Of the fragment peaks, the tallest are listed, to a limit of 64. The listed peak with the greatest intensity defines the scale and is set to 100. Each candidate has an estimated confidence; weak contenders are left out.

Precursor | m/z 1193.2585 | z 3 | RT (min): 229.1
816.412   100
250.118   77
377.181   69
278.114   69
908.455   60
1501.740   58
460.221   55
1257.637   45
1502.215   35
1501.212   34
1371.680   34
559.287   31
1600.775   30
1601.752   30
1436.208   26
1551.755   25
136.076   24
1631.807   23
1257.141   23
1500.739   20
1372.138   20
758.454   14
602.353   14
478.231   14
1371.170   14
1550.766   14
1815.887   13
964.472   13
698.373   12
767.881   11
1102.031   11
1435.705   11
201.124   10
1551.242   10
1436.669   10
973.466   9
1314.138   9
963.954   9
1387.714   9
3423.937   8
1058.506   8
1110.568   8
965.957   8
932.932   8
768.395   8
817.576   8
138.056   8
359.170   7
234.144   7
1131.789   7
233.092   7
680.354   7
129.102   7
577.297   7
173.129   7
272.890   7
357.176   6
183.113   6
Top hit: NYVTVMQNNPLTSGLEPSPPQC(cam)DYIRPSLTGK with an M+1 precursor (good)
Modifications: carbamidomethylation on C22; Elemental formula: C155H246N42O51S2; Matched intensity: 70%; Protein match: SH2/SH3 adapter protein NCK1 (NCK1, P16333); Protein positions: 245-276; Species: Homo sapiens; Precursor neutral mass: 3576.754 Da (M+1 peak)
Interpreted peaks: 129.102 [y1-18]; 136.076 [Y immonium]; 201.124 [y4-17^2]; 250.118 [a2]; 278.114 [b2]; 359.170 [b3-18]; 377.181 [b3]; 460.221 [b4-18]; 478.231 [b4]; 559.287 [b5-18]; 577.297 [b5]; 602.353 [y6]; 758.454 [y7]; 767.881 [y13^2]; 816.412 [y14^2]; 908.455 [y16^2]; 963.954 [y17-18^2]; 964.472 [y17-17^2]; 1257.141 [y23^2]; 1257.637 [y23^2 iso1]; 1314.138 [y24^2]; 1371.170 [y25^2]; 1371.680 [y25^2 iso1]; 1500.739 [y27^2]; 1501.740 [b14-18]; 1600.775 [y29^2]; 1631.807 [y14]; 1815.887 [y16]

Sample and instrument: Sample organism: Homo sapiens. Sample details: material: cell line; strain: IOSE7675. Proteolysis: trypsin. Ions fragmented via HCD.